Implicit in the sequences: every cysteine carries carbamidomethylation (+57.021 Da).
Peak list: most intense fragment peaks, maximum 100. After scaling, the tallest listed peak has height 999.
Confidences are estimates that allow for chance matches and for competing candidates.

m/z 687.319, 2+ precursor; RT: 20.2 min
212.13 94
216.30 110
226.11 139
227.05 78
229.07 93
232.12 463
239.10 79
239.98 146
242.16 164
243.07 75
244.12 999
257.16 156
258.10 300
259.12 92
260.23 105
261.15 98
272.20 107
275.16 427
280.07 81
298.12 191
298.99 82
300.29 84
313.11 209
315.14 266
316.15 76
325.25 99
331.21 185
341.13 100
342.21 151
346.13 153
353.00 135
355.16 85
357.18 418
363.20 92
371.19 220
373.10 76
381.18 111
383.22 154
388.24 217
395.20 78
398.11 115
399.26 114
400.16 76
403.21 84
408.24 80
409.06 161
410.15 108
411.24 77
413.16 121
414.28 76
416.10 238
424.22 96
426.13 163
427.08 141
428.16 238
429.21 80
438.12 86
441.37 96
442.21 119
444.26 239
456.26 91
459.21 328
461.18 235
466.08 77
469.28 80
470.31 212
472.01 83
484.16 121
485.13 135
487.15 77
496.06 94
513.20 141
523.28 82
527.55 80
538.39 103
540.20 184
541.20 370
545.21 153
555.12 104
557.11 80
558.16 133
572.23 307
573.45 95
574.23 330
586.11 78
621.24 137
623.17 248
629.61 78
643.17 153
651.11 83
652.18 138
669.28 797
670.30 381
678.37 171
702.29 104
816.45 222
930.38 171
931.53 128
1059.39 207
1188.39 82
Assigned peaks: 275.16 y(2) +QK | 388.24 y(3) +L | 459.21 y(4) +A | 574.23 y(5) +D | 702.29 y(6) +Q | 816.45 y(7) +N | 930.38 y(8) +N | 466.08 y(8)(2+) | 1059.39 y(9) +E | 1188.39 y(10) +E | 315.14 b(3) +ANE | 444.26 b(4) +E | 558.16 b(5) +N | 257.16 y(2)-H2O | 258.10 y(2)-NH3 | 371.19 y(3)-NH3 | 441.37 y(4)-H2O | 442.21 y(4)-NH3 | 298.12 b(3)-NH3 | 426.13 b(4)-H2O | 540.20 b(5)-H2O | 541.20 b(5)-NH3 | 416.10 a(4) | 678.37 p-H2O(2+) | 931.53 y(8) 13C
Assignment: ANEENNQDALQK (secure, 99%)
Modifications: none; Molecular formula: C54H88N18O24; Explained intensity: 31%; Cleavages seen: 9 of 11; Taxon: Bacillus subtilis; Termini: one end was not made by the enzyme; Residues whose order the peaks leave open: A1-N2, Q11-K12

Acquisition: The material is from Bacillus subtilis subsp. subtilis NCIB 3610 = ATCC 6051 = DSM 10. The sample: strain: NCIB 3610; material: pellicle biofilm cells; time: 32 h. The peptides result from digestion with trypsin. Dissociation method: HCD. The fragment scans are low resolution (about ±0.5 m/z).